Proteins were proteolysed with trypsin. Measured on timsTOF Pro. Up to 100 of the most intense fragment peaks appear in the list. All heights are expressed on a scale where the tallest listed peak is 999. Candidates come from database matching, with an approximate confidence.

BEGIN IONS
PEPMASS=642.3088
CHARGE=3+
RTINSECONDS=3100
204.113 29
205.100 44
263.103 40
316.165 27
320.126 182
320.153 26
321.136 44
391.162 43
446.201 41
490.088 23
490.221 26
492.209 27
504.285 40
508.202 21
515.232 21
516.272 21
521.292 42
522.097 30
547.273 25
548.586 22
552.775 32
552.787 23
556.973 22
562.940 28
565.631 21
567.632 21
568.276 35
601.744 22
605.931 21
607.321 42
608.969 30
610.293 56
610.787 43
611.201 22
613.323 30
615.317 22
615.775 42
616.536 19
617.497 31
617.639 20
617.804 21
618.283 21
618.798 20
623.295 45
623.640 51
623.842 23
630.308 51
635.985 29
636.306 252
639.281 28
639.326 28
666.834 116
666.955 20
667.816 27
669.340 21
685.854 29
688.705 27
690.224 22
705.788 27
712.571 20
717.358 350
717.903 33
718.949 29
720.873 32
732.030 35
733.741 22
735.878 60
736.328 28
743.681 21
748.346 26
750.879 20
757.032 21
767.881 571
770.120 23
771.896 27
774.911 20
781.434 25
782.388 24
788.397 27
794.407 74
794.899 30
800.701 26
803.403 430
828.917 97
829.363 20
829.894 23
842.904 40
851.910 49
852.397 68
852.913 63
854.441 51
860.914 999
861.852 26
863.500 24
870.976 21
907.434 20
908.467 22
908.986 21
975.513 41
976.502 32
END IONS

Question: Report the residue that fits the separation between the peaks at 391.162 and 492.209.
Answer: gap=101.047; residue=threonine (T); residue mass=101.048

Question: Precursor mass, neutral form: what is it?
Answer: M = (m/z − 1.00728) × 3 = 1923.905 Da.

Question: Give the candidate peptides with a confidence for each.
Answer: GFDATTLDEHGNM(+15.99)LFLK
Reliability: very high

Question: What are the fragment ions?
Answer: 205.100 b2; 263.103 int FD; 320.126 b3; 391.162 b4; 492.209 b5; 552.775 y9²⁺; 610.293 y10²⁺; 636.306 parent-H2O³⁺; 666.834 y11²⁺; 717.358 y12²⁺; 767.881 y13²⁺; 781.434 y6; 794.407 y14-H2O²⁺; 794.899 y14-NH3²⁺; 803.403 y14²⁺; 828.917 y15-CH4SO²⁺; 851.910 y15-H2O²⁺; 852.397 y15-NH3²⁺; 860.914 y15²⁺; 975.513 y8